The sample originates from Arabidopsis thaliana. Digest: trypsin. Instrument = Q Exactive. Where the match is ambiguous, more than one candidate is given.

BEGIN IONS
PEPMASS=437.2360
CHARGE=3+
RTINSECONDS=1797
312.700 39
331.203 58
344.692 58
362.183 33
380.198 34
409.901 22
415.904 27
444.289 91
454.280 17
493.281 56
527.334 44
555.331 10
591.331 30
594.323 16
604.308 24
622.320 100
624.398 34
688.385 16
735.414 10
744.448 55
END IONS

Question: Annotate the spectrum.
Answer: 331.203 y3, 344.692 y6++, 362.183 b3-H2O, 380.198 b3, 415.904 prec-CH4SO+++, 444.289 y4, 493.281 b4, 527.334 y5-CH4SO, 591.331 y5, 594.323 a5, 604.308 b5-H2O, 622.320 b5, 688.385 y6

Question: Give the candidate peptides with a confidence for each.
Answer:
* HLELEPM(ox)IVGR (99%)

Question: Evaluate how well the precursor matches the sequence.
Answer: The calculated m/z is 437.2359, so the error is +0.1 ppm.